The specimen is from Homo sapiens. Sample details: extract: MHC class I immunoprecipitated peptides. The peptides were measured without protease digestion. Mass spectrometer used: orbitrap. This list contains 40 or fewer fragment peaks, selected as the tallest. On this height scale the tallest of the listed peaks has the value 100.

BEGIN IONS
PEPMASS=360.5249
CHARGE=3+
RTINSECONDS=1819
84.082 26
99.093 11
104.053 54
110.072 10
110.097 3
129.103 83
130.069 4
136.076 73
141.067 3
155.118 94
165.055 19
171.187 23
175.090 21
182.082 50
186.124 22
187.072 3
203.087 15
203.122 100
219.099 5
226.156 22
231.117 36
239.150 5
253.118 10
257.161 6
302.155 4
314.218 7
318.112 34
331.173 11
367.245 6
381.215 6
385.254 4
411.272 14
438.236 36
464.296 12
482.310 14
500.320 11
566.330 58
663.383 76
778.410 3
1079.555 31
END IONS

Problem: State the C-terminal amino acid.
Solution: Tyrosine [Y].

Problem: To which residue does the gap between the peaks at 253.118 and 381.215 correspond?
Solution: Measured gap 128.097 versus residue mass 128.095: a match to lysine (K).

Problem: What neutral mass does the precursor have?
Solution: Taking the proton mass 1.00728 off the m/z and then multiplying by 3 gives 1078.553 Da.

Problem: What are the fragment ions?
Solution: 182.08 [y1], 253.12 [y2], 381.22 [y3], 438.24 [y4], 566.33 [y5], 663.38 [y6], 778.41 [y7], 231.12 [b2], 302.16 [b3], 203.12 [a2], 1079.56 [prec], 175.09 [int MA-CO], 186.12 [int KG], 187.07 [int AD], 203.09 [int MA], 226.16 [int PK], 257.16 [int GKA], 314.22 [int KGK], 318.11 [int MAD], 385.25 [int KGKA], 411.27 [int PKGK], 482.31 [int PKGKA], 84.08 [Imm-K-NH3], 104.05 [Imm-M], 136.08 [Imm-Y]

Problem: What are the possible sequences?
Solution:
1. VMADPKGKAY: very strong

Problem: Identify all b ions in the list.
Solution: b2 and b3.

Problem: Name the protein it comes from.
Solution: Distal membrane-arm assembly complex protein 1 (DMAC1, Q96GE9), residues 104 to 113.